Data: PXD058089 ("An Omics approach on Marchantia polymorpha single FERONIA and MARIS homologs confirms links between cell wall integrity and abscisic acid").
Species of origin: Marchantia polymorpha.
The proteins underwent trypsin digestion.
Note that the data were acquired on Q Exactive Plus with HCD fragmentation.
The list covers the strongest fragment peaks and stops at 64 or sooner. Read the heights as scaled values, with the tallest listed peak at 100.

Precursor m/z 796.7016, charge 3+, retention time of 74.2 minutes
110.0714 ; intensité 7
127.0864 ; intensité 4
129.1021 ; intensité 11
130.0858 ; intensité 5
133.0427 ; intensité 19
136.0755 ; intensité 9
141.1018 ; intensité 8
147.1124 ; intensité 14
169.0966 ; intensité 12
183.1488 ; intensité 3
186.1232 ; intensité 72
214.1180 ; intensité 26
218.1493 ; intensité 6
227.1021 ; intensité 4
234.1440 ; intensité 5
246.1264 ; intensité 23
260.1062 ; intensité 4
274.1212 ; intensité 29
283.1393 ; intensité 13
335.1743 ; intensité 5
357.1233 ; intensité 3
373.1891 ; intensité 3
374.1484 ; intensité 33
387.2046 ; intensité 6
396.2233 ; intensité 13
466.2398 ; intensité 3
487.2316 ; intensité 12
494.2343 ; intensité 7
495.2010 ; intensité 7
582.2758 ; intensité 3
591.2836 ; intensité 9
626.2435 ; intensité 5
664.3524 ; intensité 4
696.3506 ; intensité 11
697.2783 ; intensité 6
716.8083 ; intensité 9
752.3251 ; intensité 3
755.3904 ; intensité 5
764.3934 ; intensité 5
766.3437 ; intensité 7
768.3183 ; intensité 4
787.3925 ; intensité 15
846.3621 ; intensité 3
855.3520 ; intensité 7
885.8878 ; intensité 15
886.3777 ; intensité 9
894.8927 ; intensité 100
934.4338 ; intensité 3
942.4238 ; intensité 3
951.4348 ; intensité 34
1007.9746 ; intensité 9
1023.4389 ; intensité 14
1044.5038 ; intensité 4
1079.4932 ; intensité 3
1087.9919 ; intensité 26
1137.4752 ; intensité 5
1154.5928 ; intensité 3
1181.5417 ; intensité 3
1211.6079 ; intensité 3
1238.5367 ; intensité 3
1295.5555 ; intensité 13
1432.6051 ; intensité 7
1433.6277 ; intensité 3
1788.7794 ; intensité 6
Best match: NVC[+57.0215]IIPTSAHGTNPASAAMC[+57.0215]GMK (high, 99%)
Chemical formula: C97H162N30O32S4; Theoretical neutral mass: 2387.0854 Da; Share of listed intensity explained: 83%; Source protein: Glycine cleavage system P protein (AXG93_1062s1130, A0A176W5Y8); Taxon: Marchantia polymorpha; Neutral mass: 2387.083 Da; Order taken from the database: N1-V2, T7-S8, P14-A15, G21-M22
Explained peaks: immonium H = 110.0714, y1-H2O = 129.1021, y1-NH3 = 130.0858, immonium C(cam) = 133.0427, int. PA-CO = 141.1018, y1 = 147.1124, int. PA = 169.0966, a2 = 186.1232, b2 = 214.1180, int. C[+57.0215]I-CO = 246.1264, int. VC[+57.0215] = 260.1062, int. C[+57.0215]I = 274.1212, int. NPA = 283.1393, y3 = 335.1743, b3-NH3 = 357.1233, int. VC[+57.0215]I = 373.1891, b3 = 374.1484, int. C[+57.0215]II = 387.2046, b4 = 487.2316, int. PTSAH = 494.2343, y4 = 495.2010, y5 = 626.2435, y6 = 697.2783, y14^2 = 716.8083, y15^2 = 752.3251, y7 = 768.3183, y17^2 = 846.3621, y8 = 855.3520, y18-H2O^2 = 885.8878, y18-NH3^2 = 886.3777, y18^2 = 894.8927, y19-H2O^2 = 942.4238, y19^2 = 951.4348, y20^2 = 1007.9746, y10 = 1023.4389, y21^2 = 1087.9919, y11 = 1137.4752, y12 = 1238.5367, y13 = 1295.5555, y14 = 1432.6051, y18 = 1788.7794